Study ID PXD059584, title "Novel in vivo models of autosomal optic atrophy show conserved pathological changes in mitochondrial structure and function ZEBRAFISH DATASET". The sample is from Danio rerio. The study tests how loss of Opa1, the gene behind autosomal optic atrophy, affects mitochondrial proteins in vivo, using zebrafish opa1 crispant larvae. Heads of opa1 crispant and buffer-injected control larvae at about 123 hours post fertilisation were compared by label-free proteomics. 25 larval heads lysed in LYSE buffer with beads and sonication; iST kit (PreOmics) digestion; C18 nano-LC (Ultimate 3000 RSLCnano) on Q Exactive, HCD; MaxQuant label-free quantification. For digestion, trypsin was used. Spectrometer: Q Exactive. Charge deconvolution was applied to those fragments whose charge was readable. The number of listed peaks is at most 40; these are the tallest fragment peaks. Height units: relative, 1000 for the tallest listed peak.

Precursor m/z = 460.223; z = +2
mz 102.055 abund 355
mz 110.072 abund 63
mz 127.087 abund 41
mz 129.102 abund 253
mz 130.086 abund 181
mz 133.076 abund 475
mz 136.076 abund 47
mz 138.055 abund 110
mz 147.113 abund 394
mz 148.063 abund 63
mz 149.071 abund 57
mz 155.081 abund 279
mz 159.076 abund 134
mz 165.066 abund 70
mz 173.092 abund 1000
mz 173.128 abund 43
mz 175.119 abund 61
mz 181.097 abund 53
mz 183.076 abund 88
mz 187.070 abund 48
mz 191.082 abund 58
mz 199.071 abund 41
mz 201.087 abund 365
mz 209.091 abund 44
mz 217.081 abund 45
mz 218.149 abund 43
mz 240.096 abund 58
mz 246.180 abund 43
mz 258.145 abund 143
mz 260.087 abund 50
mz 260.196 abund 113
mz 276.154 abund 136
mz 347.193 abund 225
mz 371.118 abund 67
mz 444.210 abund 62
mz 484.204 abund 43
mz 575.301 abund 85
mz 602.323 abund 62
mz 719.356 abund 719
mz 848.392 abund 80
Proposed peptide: AEGSDLAEK (99%)
Theoretical neutral mass: 918.4294 Da
Matched intensity: 69%
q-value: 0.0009
Source protein: Dolichyl-diphosphooligosaccharide--protein glycosyltransferase subunit 1 (rpn1, Q8AYB9)
Species: Danio rerio
Precursor neutral mass: 918.431 Da
Residues whose order the peaks leave open: G3-S4, D5-L6
Annotated peaks:
  147.113 y1
  276.154 y2
  347.193 y3
  575.301 y5
  719.356 y7
  848.392 y8
  201.087 b2
  129.102 y1-H2O
  130.086 y1-NH3
  258.145 y2-H2O
  183.076 b2-H2O
  240.096 b3-H2O
  173.092 a2
  159.076 int EG-CO
  187.070 int EG
  260.087 int GSD
  102.055 Imm-E